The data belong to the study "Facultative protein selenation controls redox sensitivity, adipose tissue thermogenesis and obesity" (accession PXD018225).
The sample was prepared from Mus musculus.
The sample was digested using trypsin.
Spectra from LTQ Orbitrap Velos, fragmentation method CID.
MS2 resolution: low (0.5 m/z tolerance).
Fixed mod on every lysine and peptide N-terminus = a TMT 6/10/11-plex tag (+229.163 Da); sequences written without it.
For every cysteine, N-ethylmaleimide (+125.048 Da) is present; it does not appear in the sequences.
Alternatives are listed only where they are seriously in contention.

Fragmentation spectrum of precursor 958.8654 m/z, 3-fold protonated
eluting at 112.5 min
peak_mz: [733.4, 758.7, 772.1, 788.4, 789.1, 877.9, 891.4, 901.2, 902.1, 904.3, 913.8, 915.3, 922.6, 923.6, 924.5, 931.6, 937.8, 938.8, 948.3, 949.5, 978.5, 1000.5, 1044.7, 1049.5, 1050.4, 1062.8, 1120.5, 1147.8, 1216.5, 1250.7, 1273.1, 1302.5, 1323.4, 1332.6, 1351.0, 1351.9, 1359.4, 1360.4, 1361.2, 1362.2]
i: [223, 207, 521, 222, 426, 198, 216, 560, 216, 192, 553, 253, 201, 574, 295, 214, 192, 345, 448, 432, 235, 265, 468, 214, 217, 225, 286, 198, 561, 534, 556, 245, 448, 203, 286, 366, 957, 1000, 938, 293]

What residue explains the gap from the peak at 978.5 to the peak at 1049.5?
The gap amounts to 71.0; the matching residue is alanine (A) at residue mass 71.0.

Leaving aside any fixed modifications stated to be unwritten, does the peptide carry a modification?
The answer is no.

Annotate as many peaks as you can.
y3+ at 733.4, y5+ at 891.4, y6+ at 978.5, y7+ at 1049.5, y8+ at 1120.5, y10+ at 1332.6, y15++ at 937.8, y20++ at 1216.5, y21++ at 1273.1, b5+ at 788.4, b7+ at 1000.5, b12++ at 772.1, b14++ at 877.9, b15++ at 913.8

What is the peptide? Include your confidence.
TLSQELVSLRGELVAASSACEK
Match probability: 0.99

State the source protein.
Microtubule-associated tumor suppressor 1 homolog (Mtus1, Q5HZI1), residues 892 to 913.